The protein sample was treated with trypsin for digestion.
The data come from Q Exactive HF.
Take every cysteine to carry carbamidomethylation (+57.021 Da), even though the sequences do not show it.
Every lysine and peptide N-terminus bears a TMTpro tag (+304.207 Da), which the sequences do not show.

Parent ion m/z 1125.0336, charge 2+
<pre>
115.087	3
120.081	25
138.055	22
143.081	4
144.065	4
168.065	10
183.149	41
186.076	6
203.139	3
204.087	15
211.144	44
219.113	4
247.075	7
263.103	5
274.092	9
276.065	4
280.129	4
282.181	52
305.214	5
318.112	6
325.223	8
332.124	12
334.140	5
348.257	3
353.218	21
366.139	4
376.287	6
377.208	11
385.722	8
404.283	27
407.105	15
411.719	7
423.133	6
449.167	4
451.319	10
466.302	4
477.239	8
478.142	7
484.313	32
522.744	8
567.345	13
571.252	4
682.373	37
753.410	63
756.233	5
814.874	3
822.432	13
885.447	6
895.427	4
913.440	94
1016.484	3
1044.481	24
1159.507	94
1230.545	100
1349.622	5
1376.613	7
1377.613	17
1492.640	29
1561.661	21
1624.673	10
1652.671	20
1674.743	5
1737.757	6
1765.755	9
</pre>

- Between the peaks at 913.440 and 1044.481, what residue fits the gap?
  Here the gap is 131.041, a match for methionine (M) with its residue mass of 131.040.

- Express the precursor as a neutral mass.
  Taking the proton mass 1.00728 off the m/z and then multiplying by 2 gives 2248.053 Da.

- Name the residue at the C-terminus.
  That is leucine or isoleucine (L/I).

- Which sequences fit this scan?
  VYDACMDAFDCLPLAAL
Probability correct: 0.99

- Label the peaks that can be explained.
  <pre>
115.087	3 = internal AA-CO
120.081	25 = immonium F
138.055	22 = ?
143.081	4 = internal AA
144.065	4 = ?
168.065	10 = ?
183.149	41 = internal LP-CO
186.076	6 = ?
203.139	3 = y2
204.087	15 = ?
211.144	44 = internal LP
219.113	4 = internal AF
247.075	7 = internal MD
263.103	5 = internal FD
274.092	9 = ?
276.065	4 = internal DC
280.129	4 = ?
282.181	52 = internal PLA
305.214	5 = cleaved tag
318.112	6 = internal MDA
325.223	8 = ?
332.124	12 = ?
334.140	5 = internal DAF
348.257	3 = ?
353.218	21 = internal PLAA
366.139	4 = ?
376.287	6 = a1
377.208	11 = ?
385.722	8 = ?
404.283	27 = b1
407.105	15 = internal CMD
411.719	7 = ?
423.133	6 = internal FDC
449.167	4 = internal DAFD
451.319	10 = ?
466.302	4 = ?
477.239	8 = ?
478.142	7 = internal DACM
484.313	32 = y5
522.744	8 = ?
567.345	13 = b2
571.252	4 = ?
682.373	37 = b3
753.410	63 = b4
756.233	5 = ?
814.874	3 = ?
822.432	13 = ?
885.447	6 = a5
895.427	4 = b5-H2O
913.440	94 = b5
1016.484	3 = a6
1044.481	24 = b6
1159.507	94 = b7
1230.545	100 = b8
1349.622	5 = a9
1376.613	7 = ?
1377.613	17 = b9
1492.640	29 = b10
1561.661	21 = ?
1624.673	10 = a11
1652.671	20 = b11
1674.743	5 = ?
1737.757	6 = a12
1765.755	9 = b12
</pre>

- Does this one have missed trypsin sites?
  None present.

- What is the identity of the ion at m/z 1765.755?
  m/z: 1765.755 | Ion: b12 | Description: the first 12 residues (VYDACMDAFDCL), charge 1+

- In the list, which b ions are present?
  b1, b2, b3, b4, b5, b6, b7, b8, b9, b10, b11 and b12.

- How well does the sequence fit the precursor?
  m/z (calc) = 1125.0342; error = -0.6 ppm.